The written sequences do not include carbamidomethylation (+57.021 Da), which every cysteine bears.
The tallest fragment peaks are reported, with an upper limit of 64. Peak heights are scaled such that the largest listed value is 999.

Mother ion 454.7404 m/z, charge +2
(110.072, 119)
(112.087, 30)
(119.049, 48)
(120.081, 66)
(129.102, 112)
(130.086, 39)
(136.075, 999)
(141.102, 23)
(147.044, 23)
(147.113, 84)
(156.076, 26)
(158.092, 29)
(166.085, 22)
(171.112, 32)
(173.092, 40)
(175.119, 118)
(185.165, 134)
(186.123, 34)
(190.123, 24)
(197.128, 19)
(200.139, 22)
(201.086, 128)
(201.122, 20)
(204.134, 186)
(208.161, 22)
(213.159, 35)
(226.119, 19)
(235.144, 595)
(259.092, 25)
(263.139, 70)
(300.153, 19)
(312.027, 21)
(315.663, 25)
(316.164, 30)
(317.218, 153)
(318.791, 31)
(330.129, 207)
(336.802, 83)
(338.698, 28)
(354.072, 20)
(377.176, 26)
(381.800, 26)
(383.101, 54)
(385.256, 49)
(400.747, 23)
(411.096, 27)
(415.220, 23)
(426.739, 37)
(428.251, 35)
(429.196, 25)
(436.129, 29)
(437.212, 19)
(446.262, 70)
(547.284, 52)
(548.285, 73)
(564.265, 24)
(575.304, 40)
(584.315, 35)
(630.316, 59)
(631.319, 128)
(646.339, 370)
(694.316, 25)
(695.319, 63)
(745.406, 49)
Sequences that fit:
- YVAEEIGK, 99%
Mods: none
Molecular formula: C41H65N9O14
Monoisotopic mass: 907.4651 Da
Precursor error: +1.3 ppm
Intensity explained: 65%
Bond coverage: 7 of 7
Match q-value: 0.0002
Order not shown by the fragments: none
Annotated peaks: {"129.102": "y1-H2O", "130.086": "y1-NH3", "136.075": "Imm-Y", "147.113": "y1", "171.112": "internal VA", "173.092": "internal AE-CO", "186.123": "y2-H2O", "201.086": "internal AE", "204.134": "y2", "235.144": "a2", "259.092": "internal EE", "263.139": "b2", "300.153": "internal VAE", "316.164": "b3-H2O", "317.218": "y3", "330.129": "internal AEE", "428.251": "y4-H2O", "429.196": "internal VAEE", "446.262": "y4", "575.304": "y5", "646.339": "y6", "745.406": "y7"}

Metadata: Enzyme: trypsin. Fragmentation by HCD; spectra measured on Q Exactive.